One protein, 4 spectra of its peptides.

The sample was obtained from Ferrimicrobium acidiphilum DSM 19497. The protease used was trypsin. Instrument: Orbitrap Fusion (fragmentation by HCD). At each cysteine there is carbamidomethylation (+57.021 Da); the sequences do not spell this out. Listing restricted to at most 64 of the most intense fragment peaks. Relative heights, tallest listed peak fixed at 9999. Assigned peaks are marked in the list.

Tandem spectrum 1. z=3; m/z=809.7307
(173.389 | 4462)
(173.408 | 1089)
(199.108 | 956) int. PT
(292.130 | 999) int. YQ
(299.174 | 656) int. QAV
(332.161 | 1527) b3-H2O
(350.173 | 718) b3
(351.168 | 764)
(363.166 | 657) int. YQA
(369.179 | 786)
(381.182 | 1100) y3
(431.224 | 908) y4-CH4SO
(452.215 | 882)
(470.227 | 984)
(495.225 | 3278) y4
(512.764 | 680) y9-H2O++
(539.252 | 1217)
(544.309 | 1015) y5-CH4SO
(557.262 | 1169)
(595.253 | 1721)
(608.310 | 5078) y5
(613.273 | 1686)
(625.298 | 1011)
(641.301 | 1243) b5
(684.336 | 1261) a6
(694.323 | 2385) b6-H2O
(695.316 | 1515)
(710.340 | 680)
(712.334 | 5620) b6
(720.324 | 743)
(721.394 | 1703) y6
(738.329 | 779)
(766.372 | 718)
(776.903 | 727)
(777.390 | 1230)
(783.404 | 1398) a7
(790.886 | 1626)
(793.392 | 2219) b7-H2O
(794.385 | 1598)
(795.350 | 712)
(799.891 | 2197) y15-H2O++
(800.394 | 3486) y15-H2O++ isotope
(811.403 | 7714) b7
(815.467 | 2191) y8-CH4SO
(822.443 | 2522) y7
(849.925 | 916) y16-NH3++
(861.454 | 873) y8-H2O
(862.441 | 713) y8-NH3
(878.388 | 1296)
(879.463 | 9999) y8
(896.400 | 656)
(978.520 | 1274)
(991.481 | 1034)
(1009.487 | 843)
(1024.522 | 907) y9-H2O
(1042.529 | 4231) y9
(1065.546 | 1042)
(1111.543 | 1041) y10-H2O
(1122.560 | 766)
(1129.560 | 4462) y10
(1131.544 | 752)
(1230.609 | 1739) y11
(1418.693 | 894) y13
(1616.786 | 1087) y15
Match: VSYYQAVPTSTTSYGTIINSM(+15.99)K 0.99

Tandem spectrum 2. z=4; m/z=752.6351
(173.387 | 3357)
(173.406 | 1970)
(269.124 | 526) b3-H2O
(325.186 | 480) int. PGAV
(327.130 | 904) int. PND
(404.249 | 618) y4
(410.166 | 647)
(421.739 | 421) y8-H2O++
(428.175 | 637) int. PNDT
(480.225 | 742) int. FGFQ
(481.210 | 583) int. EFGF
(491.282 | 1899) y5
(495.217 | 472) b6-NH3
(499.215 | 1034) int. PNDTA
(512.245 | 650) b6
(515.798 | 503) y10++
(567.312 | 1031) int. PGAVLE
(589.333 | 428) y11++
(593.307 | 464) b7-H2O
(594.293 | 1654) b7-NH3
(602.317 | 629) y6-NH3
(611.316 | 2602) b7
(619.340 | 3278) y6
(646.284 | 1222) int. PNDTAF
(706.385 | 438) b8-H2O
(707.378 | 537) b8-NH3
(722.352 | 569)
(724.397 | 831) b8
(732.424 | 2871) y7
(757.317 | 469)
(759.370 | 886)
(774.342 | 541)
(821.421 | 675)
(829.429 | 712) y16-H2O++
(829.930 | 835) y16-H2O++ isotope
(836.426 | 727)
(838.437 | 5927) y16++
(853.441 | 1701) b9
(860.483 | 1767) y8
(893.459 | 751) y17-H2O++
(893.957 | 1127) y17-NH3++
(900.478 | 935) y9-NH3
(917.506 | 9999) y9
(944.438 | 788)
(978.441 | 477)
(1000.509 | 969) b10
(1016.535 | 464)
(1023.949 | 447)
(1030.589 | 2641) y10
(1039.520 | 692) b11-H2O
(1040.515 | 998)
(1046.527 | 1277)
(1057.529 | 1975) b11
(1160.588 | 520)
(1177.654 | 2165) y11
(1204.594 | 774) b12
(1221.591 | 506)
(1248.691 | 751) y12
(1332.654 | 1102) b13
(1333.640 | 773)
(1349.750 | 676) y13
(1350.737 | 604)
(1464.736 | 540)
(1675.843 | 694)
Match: ATNPGAVLEFGFQPNDTAFLGQLQSSGIK 0.99

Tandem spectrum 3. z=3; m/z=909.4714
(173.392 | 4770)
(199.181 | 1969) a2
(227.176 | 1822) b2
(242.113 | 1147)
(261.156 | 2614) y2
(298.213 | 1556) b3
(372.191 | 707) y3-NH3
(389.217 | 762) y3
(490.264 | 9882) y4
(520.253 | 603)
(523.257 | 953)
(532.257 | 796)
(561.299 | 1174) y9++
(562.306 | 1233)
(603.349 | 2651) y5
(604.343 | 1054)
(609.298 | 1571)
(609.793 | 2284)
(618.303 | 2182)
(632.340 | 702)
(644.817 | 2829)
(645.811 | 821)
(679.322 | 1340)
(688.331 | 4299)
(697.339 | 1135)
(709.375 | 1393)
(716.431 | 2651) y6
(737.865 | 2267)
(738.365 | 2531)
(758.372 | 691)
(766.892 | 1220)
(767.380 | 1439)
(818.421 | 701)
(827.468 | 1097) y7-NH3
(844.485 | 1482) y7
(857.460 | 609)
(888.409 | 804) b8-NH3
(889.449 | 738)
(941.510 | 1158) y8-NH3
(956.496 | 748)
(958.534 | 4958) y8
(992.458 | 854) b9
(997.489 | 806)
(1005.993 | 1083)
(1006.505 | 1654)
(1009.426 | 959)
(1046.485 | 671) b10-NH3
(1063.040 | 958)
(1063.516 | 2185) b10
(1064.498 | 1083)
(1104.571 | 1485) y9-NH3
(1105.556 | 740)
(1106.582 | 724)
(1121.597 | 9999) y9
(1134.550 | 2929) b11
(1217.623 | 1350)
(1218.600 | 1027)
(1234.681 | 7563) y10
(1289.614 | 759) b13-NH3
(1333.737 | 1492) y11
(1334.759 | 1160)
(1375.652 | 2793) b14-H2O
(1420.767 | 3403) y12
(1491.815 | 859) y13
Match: LIAYNDQSSAATASVLYNQLITQNK 0.99

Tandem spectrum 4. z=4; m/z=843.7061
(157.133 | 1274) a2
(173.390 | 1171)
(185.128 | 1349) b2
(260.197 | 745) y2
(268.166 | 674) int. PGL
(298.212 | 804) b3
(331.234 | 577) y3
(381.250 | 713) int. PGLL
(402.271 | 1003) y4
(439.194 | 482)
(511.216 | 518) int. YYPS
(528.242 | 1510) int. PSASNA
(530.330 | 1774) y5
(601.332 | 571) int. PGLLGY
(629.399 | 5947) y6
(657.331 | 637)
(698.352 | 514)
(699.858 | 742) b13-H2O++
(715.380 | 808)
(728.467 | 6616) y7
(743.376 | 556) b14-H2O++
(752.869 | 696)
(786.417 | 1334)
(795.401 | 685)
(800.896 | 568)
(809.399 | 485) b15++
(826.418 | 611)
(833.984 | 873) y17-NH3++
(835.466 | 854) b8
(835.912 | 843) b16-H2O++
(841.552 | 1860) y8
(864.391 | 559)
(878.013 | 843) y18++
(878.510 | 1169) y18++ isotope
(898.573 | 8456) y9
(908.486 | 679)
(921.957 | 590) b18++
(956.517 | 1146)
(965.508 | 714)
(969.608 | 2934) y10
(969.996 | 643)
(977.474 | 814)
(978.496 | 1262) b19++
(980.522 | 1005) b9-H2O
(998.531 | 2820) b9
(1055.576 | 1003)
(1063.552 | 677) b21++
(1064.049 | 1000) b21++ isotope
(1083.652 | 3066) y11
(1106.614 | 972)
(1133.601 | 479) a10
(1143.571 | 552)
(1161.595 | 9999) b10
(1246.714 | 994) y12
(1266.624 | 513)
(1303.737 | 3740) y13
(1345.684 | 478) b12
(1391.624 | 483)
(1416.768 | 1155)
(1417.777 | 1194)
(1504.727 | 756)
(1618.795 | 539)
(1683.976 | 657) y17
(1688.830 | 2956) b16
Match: ALLADIHTYYPSASNAPGLLGYNAGLVVQAALK 0.99

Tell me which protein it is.
Leucine-specific-binding protein (livK, A0A0D8FQH3).

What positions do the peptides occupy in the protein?
LIAYNDQSSAATASVLYNQLITQNK (92-116), VSYYQAVPTSTTSYGTIINSMK (216-237), ATNPGAVLEFGFQPNDTAFLGQLQSSGIK (238-266), ALLADIHTYYPSASNAPGLLGYNAGLVVQAALK (316-348).

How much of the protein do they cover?
109 of 421 residues, which is 26%.